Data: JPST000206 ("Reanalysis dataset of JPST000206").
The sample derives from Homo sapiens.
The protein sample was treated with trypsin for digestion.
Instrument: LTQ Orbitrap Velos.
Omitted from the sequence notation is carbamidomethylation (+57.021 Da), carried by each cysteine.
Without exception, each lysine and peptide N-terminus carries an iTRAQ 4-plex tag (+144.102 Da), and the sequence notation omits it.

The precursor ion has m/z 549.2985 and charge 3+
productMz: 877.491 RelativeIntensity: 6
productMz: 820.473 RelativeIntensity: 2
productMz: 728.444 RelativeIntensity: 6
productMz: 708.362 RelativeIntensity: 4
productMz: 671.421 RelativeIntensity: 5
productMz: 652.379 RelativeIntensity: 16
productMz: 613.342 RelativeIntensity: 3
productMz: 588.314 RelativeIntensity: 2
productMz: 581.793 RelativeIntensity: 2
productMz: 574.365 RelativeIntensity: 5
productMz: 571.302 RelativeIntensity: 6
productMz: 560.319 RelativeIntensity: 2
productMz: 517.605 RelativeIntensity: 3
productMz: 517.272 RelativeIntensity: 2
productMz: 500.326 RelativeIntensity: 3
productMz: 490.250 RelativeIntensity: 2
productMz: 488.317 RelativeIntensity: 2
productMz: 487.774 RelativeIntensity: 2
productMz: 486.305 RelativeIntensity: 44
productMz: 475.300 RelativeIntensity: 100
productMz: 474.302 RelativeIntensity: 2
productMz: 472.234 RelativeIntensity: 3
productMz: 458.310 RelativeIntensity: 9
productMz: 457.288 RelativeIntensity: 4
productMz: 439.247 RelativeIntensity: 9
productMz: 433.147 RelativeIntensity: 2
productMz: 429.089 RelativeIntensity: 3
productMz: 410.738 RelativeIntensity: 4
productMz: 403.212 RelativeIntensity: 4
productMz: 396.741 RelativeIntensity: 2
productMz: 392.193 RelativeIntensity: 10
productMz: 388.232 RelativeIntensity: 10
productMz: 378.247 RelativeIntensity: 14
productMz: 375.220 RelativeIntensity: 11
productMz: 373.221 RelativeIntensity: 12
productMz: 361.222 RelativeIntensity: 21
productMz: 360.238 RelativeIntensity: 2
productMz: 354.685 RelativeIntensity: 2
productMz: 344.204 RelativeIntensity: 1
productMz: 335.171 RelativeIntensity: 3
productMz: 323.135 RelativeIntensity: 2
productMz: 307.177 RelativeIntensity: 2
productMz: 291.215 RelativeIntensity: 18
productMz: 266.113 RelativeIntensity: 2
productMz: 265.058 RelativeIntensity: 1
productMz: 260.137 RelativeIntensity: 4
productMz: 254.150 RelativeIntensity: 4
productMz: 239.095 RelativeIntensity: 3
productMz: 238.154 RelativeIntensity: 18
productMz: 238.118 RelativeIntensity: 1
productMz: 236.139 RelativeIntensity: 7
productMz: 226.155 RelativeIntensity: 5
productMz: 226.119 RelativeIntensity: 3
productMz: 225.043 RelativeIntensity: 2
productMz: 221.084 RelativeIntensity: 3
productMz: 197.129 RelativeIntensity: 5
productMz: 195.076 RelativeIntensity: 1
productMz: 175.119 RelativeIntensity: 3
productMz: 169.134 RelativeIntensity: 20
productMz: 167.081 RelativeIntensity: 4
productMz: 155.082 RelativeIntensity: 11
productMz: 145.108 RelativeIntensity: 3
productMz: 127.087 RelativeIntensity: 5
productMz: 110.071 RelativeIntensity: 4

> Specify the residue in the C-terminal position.
Lysine [K].

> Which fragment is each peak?
127.087  int GP-CO
145.108  tag ion
155.082  int GP
169.134  int PV-CO
197.129  int PV
226.119  int PAG
238.154  y3(2+)
254.150  int GPV
260.137  b1
265.058  int PS[Phospho]
291.215  y1
360.238  y2-H2O
361.222  y2-NH3
373.221  b2
378.247  y2
433.147  int PS[Phospho]PA
457.288  y3-H2O
458.310  a3
475.300  y3
486.305  b3
574.365  y4
652.379  b5-H3PO4
671.421  y5
728.444  y6
820.473  b7-H3PO4
877.491  b8-H3PO4

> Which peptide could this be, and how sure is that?
DLLPS[Phospho]PAGPVPSK (confidence 99%)

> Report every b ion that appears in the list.
b1, b2 and b3.